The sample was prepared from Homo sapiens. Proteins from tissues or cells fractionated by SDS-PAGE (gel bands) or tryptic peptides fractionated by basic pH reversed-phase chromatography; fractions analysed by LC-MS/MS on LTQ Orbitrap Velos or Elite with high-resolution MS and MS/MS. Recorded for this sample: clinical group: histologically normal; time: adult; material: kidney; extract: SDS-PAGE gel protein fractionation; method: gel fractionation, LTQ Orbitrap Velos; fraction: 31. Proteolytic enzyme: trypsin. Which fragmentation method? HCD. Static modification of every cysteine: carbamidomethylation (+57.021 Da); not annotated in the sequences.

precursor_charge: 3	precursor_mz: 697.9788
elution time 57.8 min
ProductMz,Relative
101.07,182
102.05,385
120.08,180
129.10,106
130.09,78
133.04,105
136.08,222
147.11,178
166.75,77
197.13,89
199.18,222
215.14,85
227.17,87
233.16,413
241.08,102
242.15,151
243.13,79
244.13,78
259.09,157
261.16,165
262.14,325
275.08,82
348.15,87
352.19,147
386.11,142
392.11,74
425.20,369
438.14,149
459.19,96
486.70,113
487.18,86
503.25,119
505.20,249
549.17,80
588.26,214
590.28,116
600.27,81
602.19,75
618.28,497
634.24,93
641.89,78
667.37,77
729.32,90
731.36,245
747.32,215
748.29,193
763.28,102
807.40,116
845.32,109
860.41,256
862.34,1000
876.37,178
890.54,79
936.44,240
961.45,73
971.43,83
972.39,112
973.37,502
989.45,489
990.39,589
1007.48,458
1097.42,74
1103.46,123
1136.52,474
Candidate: ILEM(ox)DIEEIQNCYYDK (confident)
PTMs: oxidation on M4; Elemental formula: C90H138N20O33S2; Monoisotopic mass: 2090.9177 Da; Precursor error: -1.5 ppm; Intensity explained: 69%; Bonds covered: 13 of 15; Precursor neutral mass: 2090.915 Da; Residues the ladder does not order: E3-M4
What each peak is: 101.07 -> Imm-Q, 102.05 -> Imm-E, 129.10 -> y1-H2O, 130.09 -> y1-NH3, 133.04 -> Imm-C(cam), 136.08 -> Imm-Y, 147.11 -> y1, 199.18 -> a2, 215.14 -> internal LE-CO, 227.17 -> b2, 241.08 -> internal EE-H2O, 242.15 -> internal IQ, 243.13 -> internal LE, 244.13 -> y2-H2O, 259.09 -> internal EE, 262.14 -> y2, 275.08 -> internal NC, 392.11 -> internal EM(ox)D, 425.20 -> y3, 438.14 -> internal NCY, 486.70 -> y7-H2O^2, 487.18 -> y7-NH3^2, 503.25 -> b4, 505.20 -> internal LEM(ox)D, 588.26 -> y4, 590.28 -> a5, 600.27 -> b5-H2O, 602.19 -> internal CYYD, 618.28 -> b5, 729.32 -> y11-NH3^2, 731.36 -> b6, 748.29 -> y5, 845.32 -> y6-NH3, 860.41 -> b7, 862.34 -> y6, 961.45 -> a8, 971.43 -> b8-H2O, 972.39 -> y7-H2O, 973.37 -> y7-NH3, 989.45 -> b8, 990.39 -> y7